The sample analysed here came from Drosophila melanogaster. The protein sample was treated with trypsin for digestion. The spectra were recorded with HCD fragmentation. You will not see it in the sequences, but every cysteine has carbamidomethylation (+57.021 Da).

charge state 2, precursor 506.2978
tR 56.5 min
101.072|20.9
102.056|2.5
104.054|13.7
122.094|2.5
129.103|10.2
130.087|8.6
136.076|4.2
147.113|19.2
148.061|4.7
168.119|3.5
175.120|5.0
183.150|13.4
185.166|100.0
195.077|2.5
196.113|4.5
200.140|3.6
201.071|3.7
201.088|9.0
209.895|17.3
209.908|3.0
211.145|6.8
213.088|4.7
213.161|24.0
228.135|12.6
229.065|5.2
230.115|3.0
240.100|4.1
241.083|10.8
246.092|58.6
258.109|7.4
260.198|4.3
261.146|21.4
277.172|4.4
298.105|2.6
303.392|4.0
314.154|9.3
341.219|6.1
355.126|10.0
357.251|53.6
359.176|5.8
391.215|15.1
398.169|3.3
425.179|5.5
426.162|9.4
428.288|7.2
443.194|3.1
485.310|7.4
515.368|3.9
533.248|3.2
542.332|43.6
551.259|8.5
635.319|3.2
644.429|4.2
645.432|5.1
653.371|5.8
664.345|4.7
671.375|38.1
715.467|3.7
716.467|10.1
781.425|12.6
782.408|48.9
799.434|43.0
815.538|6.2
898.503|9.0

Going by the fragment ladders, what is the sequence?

The precursor m/z of 506.2978 at charge 2+ translates to a neutral mass of 1010.581 Da.

With water plus a proton (19.018) as the starting point, the y ladder from the C-terminus reads:
y1 147.113: +128.095 = K
y2 260.198: +113.085 = L/I
y3 357.251: +97.053 = P
y4 428.288: +71.037 = A
y5 485.310: +57.022 = G
y6 542.332: +57.022 = G
y7 671.375: +129.043 = E
y8 799.434: +128.059 = Q
y9 898.503: +99.069 = V
Delta mass, final y ion to intact peptide (MH+): 113.09 = L/I

b ladder from the N-terminus, baseline proton = 1.007:
b2 213.161: +212.154 = a gap, perhaps L/I + V
b3 341.219: +128.058 = Q

The peptide in the match is LVQEGGAPIK, at 1010.576 Da by calculation. Telling L from I takes more than these masses.

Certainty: confident, 99%
Assigned peaks:
y(1)	147.113
y(2)	260.198
y(3)	357.251
y(4)	428.288
y(5)	485.310
y(6)	542.332
y(7)	671.375
y(8)	799.434
y(9)	898.503
b(2)	213.161
b(3)	341.219
y(1)-H2O	129.103
y(1)-NH3	130.087
y(8)-H2O	781.425
y(8)-NH3	782.408
y(8)-H2O^2	391.215
a(2)	185.166
PI-CO internal	183.150
VQ-CO internal	200.140
PI internal	211.145
VQ internal	228.135
QE-CO internal	230.115
QE-H2O internal	240.100
QE internal	258.109
immonium Q	101.072
immonium E	102.056